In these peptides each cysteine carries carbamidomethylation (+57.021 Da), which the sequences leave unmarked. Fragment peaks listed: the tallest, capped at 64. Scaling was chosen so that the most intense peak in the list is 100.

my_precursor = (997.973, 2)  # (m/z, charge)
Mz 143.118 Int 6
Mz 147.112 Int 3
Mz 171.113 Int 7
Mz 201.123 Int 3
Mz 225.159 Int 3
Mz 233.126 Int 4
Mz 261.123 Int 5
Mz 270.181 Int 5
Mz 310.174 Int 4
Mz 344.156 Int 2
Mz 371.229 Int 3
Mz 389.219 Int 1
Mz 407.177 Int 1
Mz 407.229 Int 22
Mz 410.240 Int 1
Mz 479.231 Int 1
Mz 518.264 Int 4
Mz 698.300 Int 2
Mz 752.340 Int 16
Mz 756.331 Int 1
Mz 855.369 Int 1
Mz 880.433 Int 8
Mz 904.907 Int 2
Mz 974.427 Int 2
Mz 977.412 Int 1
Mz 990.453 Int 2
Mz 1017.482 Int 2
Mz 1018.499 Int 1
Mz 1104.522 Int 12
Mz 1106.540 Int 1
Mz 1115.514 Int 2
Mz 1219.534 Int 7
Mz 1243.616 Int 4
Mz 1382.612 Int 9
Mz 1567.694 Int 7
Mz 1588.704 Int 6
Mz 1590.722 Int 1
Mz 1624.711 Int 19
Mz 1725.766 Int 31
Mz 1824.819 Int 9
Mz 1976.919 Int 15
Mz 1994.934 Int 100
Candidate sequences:
1. GLVTGGQYDSHKGCQPYK: secure, 99%
Modified residues: only the fixed ones
Molecular formula: C86H131N25O28S
Theoretical neutral mass: 1993.9316 Da
Backbone bonds with an ion: 13 of 17
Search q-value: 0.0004
Source protein: Peptidase C1A papain C-terminal domain-containing protein (NEMVEDRAFT_v1g191860, A7SNX0)
Residues: 89-106
Protein's organism: Nematostella vectensis
Peaks accounted for:
* 143.118 = a2
* 147.112 = y1
* 171.113 = b2
* 201.123 = int(VT)
* 233.126 = int(PY-CO)
* 261.123 = int(PY)
* 270.181 = b3
* 310.174 = y2
* 344.156 = int(TGGQ)
* 371.229 = b4
* 389.219 = y3-H2O
* 407.229 = y3
* 410.240 = b5-H2O
* 518.264 = y4-NH3
* 752.340 = y6
* 880.433 = y7
* 1017.482 = y8
* 1104.522 = y9
* 1115.514 = b11
* 1219.534 = y10
* 1243.616 = b12
* 1382.612 = y11
* 1567.694 = y13
* 1588.704 = b15
* 1624.711 = y14
* 1725.766 = y15
* 1824.819 = y16
* 1994.934 = precursor

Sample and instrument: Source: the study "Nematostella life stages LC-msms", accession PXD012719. The material is from Nematostella vectensis. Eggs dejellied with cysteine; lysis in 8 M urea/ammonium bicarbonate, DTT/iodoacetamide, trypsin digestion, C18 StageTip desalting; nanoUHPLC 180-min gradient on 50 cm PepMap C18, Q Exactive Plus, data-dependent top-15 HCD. The proteins had been digested by trypsin. Peaks come from MaxQuant's processed lists, in which most multiply charged fragments are given as 1+.